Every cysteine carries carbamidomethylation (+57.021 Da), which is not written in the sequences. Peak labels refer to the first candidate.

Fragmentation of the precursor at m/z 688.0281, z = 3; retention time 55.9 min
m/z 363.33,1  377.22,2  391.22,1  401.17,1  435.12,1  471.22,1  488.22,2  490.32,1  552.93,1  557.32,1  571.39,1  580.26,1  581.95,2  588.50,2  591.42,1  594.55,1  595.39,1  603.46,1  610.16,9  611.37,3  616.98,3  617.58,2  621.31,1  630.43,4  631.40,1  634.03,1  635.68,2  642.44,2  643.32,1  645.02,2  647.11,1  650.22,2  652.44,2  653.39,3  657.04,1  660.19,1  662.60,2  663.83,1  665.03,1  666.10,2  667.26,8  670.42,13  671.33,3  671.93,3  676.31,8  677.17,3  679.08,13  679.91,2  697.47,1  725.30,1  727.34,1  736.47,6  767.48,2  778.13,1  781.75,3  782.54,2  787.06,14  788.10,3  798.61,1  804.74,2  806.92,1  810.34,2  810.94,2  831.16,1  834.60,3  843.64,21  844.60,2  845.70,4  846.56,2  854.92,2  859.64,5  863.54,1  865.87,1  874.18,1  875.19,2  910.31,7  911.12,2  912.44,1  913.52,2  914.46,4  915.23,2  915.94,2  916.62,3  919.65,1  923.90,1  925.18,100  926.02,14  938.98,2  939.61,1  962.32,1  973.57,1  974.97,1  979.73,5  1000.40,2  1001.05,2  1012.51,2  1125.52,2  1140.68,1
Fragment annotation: y6 662.60, y11^2 671.93, y13^2 +TE 787.06, y14^2 +L 843.64, y15^2 +Y 925.18, b3 +NVY 377.22, b9-H2O 1125.52
Candidate sequences: {"NVYLTEQER[+10.0083]QEAVHLSK[+8.0142]": "near certain"}
Mods: a heavy SILAC label on R9 and a heavy SILAC label on K17
Elemental formula: C76[13C]12H142N20[15N]6O30
Bonds covered: 5 of 16
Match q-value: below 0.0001
Protein match: Pantothenate synthetase (panC, A6QK85)

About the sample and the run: The sample was sourced from Staphylococcus aureus subsp. aureus str. Newman. Enzymatic digestion was performed using trypsin. The spectra were recorded with CID fragmentation. MS2 resolution: low (0.5 m/z tolerance).